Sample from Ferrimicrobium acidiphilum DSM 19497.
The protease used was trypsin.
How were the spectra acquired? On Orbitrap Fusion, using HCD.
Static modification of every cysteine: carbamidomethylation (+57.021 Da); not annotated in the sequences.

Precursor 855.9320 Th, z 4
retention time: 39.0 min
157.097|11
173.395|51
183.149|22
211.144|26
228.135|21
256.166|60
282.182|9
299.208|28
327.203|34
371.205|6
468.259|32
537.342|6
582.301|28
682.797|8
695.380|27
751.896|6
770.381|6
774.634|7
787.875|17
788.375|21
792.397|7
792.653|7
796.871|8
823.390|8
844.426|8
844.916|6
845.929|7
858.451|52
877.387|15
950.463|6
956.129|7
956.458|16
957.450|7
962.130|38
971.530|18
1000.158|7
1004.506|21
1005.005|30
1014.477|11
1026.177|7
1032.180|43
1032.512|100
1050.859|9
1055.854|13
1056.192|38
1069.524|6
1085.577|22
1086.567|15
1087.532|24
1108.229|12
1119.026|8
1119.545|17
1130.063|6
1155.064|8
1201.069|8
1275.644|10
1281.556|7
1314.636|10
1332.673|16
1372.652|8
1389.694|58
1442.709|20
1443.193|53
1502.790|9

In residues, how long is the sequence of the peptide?
32 residues long.

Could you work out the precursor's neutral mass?
By the relation M = (m/z − 1.00728) × 4, M is 3419.699 Da.

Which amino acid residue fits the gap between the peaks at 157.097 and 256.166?
Observed difference: 99.069. Matching residue: valine (V). Residue mass: 99.068.

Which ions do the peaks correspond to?
157.097 = b2 | 183.149 = int(PL-CO) | 211.144 = int(PL) | 228.135 = int(NL) | 256.166 = b3 | 282.182 = int(APL) | 299.208 = a4 | 327.203 = b4 | 371.205 = y3 | 468.259 = y4 | 537.342 = b6 | 582.301 = y5 | 695.380 = y6 | 751.896 = y13²⁺ | 845.929 = y15²⁺ | 858.451 = y7 | 962.130 = y26³⁺ | 971.530 = y8 | 1004.506 = y18²⁺ | 1005.005 = y18²⁺ isotope | 1032.180 = y28³⁺ | 1032.512 = y28³⁺ isotope | 1055.854 = y29³⁺ | 1056.192 = y29³⁺ isotope | 1085.577 = y9 | 1275.644 = y10 | 1332.673 = y11 | 1372.652 = y12-NH3 | 1389.694 = y12 | 1442.709 = y26²⁺ | 1502.790 = y13

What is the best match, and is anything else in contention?
VGVAPLPTFSGHSYPGYSTIGGW[Trp->Kynurenin]NLYINPHSK
P(correct): 90%

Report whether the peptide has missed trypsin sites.
None present.

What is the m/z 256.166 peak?
The ion b3 accounts for m/z 256.166: the first 3 residues (VGV), charge 1+.

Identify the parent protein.
Putative ABC transporter-binding protein (FEAC_27220, A0A0D8FQH5), residues 308 to 339.